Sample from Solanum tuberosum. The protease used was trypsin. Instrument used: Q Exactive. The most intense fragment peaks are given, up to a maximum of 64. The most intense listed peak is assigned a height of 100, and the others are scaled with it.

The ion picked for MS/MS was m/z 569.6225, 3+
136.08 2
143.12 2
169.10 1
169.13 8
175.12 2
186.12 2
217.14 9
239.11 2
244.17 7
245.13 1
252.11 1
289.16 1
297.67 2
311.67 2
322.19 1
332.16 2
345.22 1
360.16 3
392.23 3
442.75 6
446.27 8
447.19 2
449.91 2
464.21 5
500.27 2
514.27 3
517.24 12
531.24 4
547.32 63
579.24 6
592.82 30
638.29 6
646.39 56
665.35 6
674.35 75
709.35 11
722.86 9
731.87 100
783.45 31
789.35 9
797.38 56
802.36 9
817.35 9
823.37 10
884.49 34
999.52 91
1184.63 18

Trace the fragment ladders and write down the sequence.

The precursor at m/z 569.6225, charge 3+, has a neutral mass of 1705.846 Da.

y-ion ladder, read starting at the C-terminus, from H2O plus a proton (19.018):
y1 175.12: +156.10 = R
y3 345.22: +170.10 = possibly A + V, or G + L/I (order not shown)
y4 446.27: +101.05 = T
y5 547.32: +101.05 = T
y6 646.39: +99.07 = V
y7 783.45: +137.06 = H
y8 884.49: +101.04 = T
y9 999.52: +115.03 = D
y10 1184.63: +185.11 = K(+57.02)
Remainder from the last y ion to MH+: 522.22 = an unread stretch

b fragments, read from the N-terminus, starting with one proton (1.007):
b2 245.13: +244.12 = possibly F + P, or L/I + M (order not shown)
b3 360.16: +115.03 = D
b? 823.37: +463.21 = an unread stretch

The complement of y 1184.63 lies 163.07 from b 360.16: Y

The steps fix (244.12 Da)DYK[Carbamidomethyl]DTHVTT(170.10 Da)R, where a mass stands for residues that they leave open.

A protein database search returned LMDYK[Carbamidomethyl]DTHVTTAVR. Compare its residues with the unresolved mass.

LM accounts for the 244.12 gap (calc. 244.125).
AV accounts for the 170.10 gap (calc. 170.106).
Its calculated mass is 1705.846 Da, and the precursor gives 1705.846.

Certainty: 90%
Annotation: {"y12^2": 731.87, "y9": 999.52, "y11^2": 674.35, "y5": 547.32, "y6": 646.39, "y13^2": 797.38, "y8": 884.49, "y7": 783.45, "y10^2": 592.82, "y10": 1184.63, "b6": 823.37, "a2": 217.14, "y12-18^2": 722.86, "y4": 446.27, "y11-18^2": 665.35, "y8^2": 442.75, "int(DYK[Carbamidomethyl]D)": 579.24, "int(DYK[Carbamidomethyl])": 464.21, "b8^2": 531.24, "b3": 360.16, "y7^2": 392.23, "y1": 175.12, "y11^3": 449.91, "a3": 332.16, "y9^2": 500.27, "int(TH)": 239.11, "imm(Y)": 136.08, "y3": 345.22, "b2": 245.13}